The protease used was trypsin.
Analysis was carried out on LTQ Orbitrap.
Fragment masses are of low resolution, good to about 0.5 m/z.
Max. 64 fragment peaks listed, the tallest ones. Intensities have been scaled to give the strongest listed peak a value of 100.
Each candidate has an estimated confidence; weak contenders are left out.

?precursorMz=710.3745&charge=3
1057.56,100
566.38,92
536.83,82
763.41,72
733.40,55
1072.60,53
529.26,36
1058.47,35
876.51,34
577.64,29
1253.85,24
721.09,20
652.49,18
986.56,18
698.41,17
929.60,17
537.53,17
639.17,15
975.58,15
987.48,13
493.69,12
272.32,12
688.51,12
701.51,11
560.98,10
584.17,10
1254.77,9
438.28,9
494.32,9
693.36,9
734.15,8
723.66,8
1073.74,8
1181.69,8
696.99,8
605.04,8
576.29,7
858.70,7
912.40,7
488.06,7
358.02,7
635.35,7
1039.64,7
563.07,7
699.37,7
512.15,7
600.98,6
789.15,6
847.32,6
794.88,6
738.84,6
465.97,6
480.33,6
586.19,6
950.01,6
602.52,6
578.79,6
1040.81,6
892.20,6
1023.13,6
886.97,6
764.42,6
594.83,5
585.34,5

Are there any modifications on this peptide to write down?
Yes. Modification entry: phosphorylation on S18.

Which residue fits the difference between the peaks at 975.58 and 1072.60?
Difference 97.02, in line with proline (P) (residue mass 97.05).

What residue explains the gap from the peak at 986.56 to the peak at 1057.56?
The gap equals 71.00 and corresponds to alanine (A), which has a residue mass of 71.04.

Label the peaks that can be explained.
1057.56 -> b11, 566.38 -> y5-H3PO4, 536.83 -> y9 2+, 763.41 -> y6, 733.40 -> b15 2+, 1072.60 -> y9, 529.26 -> b11 2+, 1058.47 -> b11 isotope, 876.51 -> y7, 1253.85 -> b13, 986.56 -> b10, 929.60 -> b9 or b18 2+, 975.58 -> y8, 987.48 -> b10 isotope, 493.69 -> b10 2+, 272.32 -> y2, 688.51 -> b6, 1254.77 -> b13 isotope, 1073.74 -> y9 isotope, 488.06 -> y9-H3PO4 2+, 1039.64 -> b11-H2O, 600.98 -> y11 2+, 1040.81 -> b11-H2O isotope, 764.42 -> y6 isotope

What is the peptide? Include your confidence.
- FPTTLQVAAGAPVIVPQS[Phospho]PR, 99%

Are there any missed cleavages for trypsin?
Zero missed sites.

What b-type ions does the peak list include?
b6, b10, b11, b13 and b15.

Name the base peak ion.
That peak, m/z 1057.56, is b11: the first 11 residues (FPTTLQVAAGA), charge 1+.

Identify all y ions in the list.
y2, y6, y7, y8, y9 and y11.